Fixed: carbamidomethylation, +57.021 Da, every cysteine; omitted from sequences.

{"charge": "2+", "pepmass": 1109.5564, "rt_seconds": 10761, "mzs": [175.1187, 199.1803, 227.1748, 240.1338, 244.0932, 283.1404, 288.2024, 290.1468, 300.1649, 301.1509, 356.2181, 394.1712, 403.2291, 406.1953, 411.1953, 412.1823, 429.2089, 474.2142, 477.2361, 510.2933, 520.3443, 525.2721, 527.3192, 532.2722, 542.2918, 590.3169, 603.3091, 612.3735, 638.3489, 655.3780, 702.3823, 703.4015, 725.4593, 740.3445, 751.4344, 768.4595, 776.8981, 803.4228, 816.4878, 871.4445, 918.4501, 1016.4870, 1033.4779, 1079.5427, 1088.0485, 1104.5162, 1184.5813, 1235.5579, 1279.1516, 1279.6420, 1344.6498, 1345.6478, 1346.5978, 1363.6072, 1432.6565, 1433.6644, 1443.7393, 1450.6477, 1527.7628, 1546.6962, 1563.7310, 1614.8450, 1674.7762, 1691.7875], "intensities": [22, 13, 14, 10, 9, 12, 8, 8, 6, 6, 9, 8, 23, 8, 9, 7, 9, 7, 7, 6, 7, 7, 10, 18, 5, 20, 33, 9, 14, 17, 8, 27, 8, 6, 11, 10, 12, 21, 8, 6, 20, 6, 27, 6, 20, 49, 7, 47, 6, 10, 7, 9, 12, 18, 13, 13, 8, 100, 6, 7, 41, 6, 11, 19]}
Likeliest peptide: LIEK[+43.0058]QISQMADDTVAELDR
ID confidence: favoured
Other candidates: [+43.0058]-LIEKQISQMADDTVAELDR (outside chance)
Taxon: Homo sapiens
Measured neutral mass: 2217.098 Da
Peaks accounted for (best match): 175.1187 [y1], 199.1803 [a2], 227.1748 [b2], 283.1404 [int EK[+43.0058]-H2O], 290.1468 [y2], 300.1649 [int K[+43.0058]Q], 301.1509 [int EK[+43.0058]], 356.2181 [b3], 403.2291 [y3], 411.1953 [int EK[+43.0058]Q-H2O], 429.2089 [int EK[+43.0058]Q], 510.2933 [b4-NH3], 527.3192 [b4], 532.2722 [y4], 542.2918 [int IEK[+43.0058]Q], 603.3091 [y5], 638.3489 [b5-NH3], 655.3780 [b5], 702.3823 [y6], 751.4344 [b6-NH3], 768.4595 [b6], 803.4228 [y7], 918.4501 [y8], 1033.4779 [y9], 1104.5162 [y10], 1235.5579 [y11], 1346.5978 [y12-NH3], 1363.6072 [y12], 1450.6477 [y13], 1546.6962 [y14-NH3], 1563.7310 [y14], 1674.7762 [y15-NH3], 1691.7875 [y15]

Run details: This one is from Homo sapiens. The sample: strain: LoVo. Protease used: trypsin. Method used for fragmentation: HCD.